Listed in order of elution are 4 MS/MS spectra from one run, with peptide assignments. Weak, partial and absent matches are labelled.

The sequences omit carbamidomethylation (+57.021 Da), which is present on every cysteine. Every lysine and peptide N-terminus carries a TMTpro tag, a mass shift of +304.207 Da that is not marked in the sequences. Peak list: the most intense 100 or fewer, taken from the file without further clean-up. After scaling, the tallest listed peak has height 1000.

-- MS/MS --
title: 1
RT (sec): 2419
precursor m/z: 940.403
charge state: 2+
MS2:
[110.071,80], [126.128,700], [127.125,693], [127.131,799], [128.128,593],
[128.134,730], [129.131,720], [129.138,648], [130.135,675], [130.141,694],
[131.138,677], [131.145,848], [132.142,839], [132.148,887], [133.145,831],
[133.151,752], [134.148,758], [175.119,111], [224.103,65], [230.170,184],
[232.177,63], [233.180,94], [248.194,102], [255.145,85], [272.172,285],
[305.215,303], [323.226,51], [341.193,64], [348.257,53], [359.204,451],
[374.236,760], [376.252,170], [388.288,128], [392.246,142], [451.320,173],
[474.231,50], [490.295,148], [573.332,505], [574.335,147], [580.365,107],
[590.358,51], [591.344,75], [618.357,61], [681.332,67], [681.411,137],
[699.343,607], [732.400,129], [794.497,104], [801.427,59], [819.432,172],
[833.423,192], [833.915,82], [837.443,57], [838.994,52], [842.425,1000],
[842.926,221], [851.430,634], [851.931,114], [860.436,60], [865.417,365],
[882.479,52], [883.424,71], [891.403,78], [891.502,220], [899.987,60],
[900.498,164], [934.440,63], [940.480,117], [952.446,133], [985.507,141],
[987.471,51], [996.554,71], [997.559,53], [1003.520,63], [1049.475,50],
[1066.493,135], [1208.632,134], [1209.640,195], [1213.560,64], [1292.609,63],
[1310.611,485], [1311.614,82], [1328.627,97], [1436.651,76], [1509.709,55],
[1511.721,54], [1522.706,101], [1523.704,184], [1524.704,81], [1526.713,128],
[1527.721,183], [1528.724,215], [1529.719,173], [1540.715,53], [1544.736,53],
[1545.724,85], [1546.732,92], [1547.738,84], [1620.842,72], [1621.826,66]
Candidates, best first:
* S[Phospho]PFNSPS[Phospho]PQDSPR (98%)
What each peak is: 132.15 reporter | 131.15 reporter | 132.14 reporter | 133.15 reporter | 127.13 reporter | 134.15 reporter | 133.15 reporter | 128.13 reporter | 129.13 reporter | 126.13 reporter | 130.14 reporter | 127.13 reporter | 131.14 reporter | 130.14 reporter | 129.14 reporter | 699.34 y6 | 128.13 reporter | 1310.61 y12-H3PO4 | 359.20 y3 | 865.42 y8-H3PO4 | 305.22 intact tag | 272.17 y2 | 819.43 b5-H3PO4 | 1066.49 y10-H3PO4 | 952.45 y9-H3PO4 | 732.40 b4-H3PO4 | 175.12 y1 | 255.15 y2-NH3 | 1311.61 y12-H3PO4 iso1 | 681.33 y6-H2O | 1213.56 y11-H3PO4 | 341.19 y3-H2O | 618.36 b3-H3PO4 | 474.23 y4

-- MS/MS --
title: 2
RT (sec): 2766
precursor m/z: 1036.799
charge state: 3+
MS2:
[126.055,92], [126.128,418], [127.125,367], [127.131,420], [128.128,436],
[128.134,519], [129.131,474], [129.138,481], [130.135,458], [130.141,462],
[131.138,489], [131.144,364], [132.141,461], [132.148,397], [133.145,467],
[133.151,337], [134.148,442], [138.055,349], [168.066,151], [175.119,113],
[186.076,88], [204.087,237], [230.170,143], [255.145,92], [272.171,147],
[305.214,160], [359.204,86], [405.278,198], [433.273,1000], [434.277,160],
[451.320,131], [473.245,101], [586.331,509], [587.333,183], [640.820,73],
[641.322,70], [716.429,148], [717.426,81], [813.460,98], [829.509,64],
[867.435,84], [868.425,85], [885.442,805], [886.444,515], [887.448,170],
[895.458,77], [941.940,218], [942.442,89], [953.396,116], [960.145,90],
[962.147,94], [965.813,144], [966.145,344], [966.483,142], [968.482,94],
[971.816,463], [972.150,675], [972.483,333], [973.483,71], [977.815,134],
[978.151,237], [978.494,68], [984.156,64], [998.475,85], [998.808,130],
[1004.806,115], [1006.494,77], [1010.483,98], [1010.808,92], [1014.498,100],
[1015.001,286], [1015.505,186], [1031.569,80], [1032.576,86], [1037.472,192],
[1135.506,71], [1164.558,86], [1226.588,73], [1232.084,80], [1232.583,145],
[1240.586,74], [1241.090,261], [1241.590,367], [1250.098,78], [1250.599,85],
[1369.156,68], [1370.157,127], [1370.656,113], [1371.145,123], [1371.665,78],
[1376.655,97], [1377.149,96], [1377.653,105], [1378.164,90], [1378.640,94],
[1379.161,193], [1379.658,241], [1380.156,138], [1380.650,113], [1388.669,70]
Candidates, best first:
* QPSVIS[Phospho]DASAAEGDRSST[Phospho]PSDINSPR (15%)
* QPSVISDAS[Phospho]AAEGDRSST[Phospho]PSDINSPR (10%)
* QPSVIS[Phospho]DASAAEGDRSS[Phospho]TPSDINSPR (10%)
* QPSVISDASAAEGDRSS[Phospho]T[Phospho]PSDINSPR (10%)
* something unlisted (55%)
Too few site-determining ions to place the modification firmly.
What each peak is under the best match: 433.27 b1 | 885.44 y8 | 128.13 reporter | 886.44 y8 iso1 | 586.33 y5 | 131.14 reporter | 129.14 reporter | 129.13 reporter | 133.15 reporter | 130.14 reporter | 132.14 reporter | 130.14 reporter | 134.15 reporter | 128.13 reporter | 127.13 reporter | 126.13 reporter | 132.15 reporter | 127.13 reporter | 131.14 reporter | 133.15 reporter | 405.28 a1 | 587.33 y5 iso1 | 887.45 y8 iso2 | 434.28 b1 iso1 | 305.21 intact tag | 716.43 b4 | 272.17 y2 | 175.12 y1 | 473.25 y4 | 968.48 y9-H3PO4 | 255.15 y2-NH3 | 1164.56 b8-H2O | 359.20 y3 | 867.44 y8-H2O | 717.43 b4 iso1 | 829.51 b5

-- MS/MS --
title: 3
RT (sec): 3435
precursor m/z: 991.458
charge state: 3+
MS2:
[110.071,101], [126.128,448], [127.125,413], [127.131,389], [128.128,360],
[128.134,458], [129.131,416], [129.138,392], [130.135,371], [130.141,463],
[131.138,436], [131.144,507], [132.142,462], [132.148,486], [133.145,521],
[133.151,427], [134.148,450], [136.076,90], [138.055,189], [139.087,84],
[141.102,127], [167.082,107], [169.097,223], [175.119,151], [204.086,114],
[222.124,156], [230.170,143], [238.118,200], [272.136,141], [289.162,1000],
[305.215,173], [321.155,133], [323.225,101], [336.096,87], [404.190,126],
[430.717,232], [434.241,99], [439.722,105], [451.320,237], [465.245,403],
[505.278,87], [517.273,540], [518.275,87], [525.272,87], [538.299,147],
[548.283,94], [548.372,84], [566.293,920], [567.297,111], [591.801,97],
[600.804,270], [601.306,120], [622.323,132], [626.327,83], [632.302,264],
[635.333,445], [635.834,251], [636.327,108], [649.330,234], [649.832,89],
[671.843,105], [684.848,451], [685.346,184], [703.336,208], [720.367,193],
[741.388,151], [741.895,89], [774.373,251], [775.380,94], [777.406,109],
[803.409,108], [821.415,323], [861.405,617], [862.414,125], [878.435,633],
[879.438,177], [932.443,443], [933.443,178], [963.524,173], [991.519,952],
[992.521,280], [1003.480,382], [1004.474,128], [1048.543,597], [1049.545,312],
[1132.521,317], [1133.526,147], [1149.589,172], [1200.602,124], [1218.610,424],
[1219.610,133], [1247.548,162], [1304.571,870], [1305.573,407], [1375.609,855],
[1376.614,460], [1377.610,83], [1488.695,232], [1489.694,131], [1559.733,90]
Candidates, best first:
* CTPGTGLGTS[Phospho]PALAGDEAASAADLDNR (98%)
What each peak is: 289.16 y2 | 566.29 b2 | 1304.57 y13 | 1375.61 y14 | 878.44 b6 | 861.41 y8 | 1048.54 b8 | 517.27 y4 | 133.15 reporter | 131.14 reporter | 132.15 reporter | 130.14 reporter | 132.14 reporter | 1376.61 y14 iso1 | 128.13 reporter | 134.15 reporter | 126.13 reporter | 932.44 y9 | 131.14 reporter | 133.15 reporter | 1218.61 b10-H3PO4 | 129.13 reporter | 127.13 reporter | 1305.57 y13 iso1 | 465.25 b1 | 129.14 reporter | 127.13 reporter | 1003.48 y10 | 130.14 reporter | 128.13 reporter | 821.42 b5 | 1132.52 y11 | 1049.55 b8 iso1 | 632.30 y5 | 774.37 y7 | 1488.70 y15 | 169.10 PA internal | 703.34 y6 | 720.37 b4 | 933.44 y9 iso1 | 879.44 b6 iso1 | 305.22 intact tag | 1149.59 b9 | 1247.55 y12 | 175.12 y1 | 1133.53 y11 iso1 | 538.30 a2 | 272.14 y2-NH3 | 1219.61 b10-H3PO4 iso1 | 1489.69 y15 iso1 | 1004.47 y10 iso1 | 141.10 PA-CO internal | 404.19 y3 | 862.41 y8 iso1 | 567.30 b2 iso1 | 803.41 b5-H2O | 548.28 b2-H2O | 775.38 y7 iso1 | 1559.73 y16 | 336.10 S[Phospho]PA internal | 518.28 y4 iso1 | 1377.61 y14 iso2

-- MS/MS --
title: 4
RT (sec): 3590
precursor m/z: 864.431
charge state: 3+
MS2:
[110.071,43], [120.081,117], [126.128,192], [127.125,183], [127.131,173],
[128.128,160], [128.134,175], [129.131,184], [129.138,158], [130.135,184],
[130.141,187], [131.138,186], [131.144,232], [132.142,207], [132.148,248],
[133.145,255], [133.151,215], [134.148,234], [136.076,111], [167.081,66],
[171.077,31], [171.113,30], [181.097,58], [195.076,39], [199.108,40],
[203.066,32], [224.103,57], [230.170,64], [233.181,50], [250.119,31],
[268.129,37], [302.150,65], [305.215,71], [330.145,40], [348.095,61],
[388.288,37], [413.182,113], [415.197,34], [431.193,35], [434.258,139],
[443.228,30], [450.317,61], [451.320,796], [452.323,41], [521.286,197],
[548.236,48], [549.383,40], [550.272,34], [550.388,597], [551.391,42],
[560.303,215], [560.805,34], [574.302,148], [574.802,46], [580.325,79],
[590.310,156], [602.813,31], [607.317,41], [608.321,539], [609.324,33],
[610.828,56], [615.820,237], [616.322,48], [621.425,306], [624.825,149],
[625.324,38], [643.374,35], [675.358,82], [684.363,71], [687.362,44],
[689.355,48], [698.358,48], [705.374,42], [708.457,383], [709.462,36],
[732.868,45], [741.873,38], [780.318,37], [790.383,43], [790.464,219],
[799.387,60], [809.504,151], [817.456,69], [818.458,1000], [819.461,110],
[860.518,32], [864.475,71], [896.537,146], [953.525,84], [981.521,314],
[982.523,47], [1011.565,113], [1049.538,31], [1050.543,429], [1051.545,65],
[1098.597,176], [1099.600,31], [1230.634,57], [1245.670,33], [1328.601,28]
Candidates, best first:
* ESSPLYS[Phospho]PTFSDSTSAVK (99%)
What each peak is: 818.46 b5 | 451.32 y1 | 550.39 y2 | 608.32 b3 | 1050.54 b7-H3PO4 | 708.46 y4 | 981.52 b6 | 621.43 y3 | 133.15 reporter | 132.15 reporter | 134.15 reporter | 131.14 reporter | 790.46 a5 | 133.15 reporter | 132.14 reporter | 521.29 b2 | 126.13 reporter | 130.14 reporter | 131.14 reporter | 129.13 reporter | 130.14 reporter | 127.13 reporter | 1098.60 y8 | 128.13 reporter | 127.13 reporter | 128.13 reporter | 129.14 reporter | 590.31 b3-H2O | 809.50 y5 | 896.54 y6 | 434.26 b1 | 120.08 Imm-F | 1011.57 y7 | 136.08 Imm-Y | 819.46 b5 iso1 | 953.53 a6 | 580.33 a3 | 305.22 intact tag | 1051.55 b7-H3PO4 iso1 | 181.10 PT-H2O internal | 548.24 PTFSD internal | 982.52 b6 iso1 | 687.36 b4-H2O | 705.37 b4 | 551.39 y2 iso1 | 452.32 y1 iso1 | 199.11 PT internal | 709.46 y4 iso1 | 609.32 b3 iso1 | 1245.67 y9 | 203.07 SD internal | 1099.60 y8 iso1 | 171.11 AV internal | 1328.60 b9-H2O

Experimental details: The biological source of the sample is Homo sapiens. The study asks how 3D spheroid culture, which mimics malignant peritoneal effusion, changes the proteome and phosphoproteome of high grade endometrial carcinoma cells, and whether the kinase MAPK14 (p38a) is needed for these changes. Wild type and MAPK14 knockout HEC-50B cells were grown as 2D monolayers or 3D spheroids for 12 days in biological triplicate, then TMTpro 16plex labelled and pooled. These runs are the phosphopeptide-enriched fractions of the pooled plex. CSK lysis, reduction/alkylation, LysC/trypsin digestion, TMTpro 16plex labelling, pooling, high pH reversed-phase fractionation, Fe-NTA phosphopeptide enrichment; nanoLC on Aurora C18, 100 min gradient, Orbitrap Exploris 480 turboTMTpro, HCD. Conditions of this sample: strain: HEC-50B; material: cells; time: 12 days culture; extract: phosphopeptides (Fe-NTA enrichment); mixed conditions: wild type and MAPK14 knockout, 2D monolayer and 3D spheroid; fraction: 4. The proteins were cleaved with trypsin. Setup: Orbitrap Exploris 480, HCD.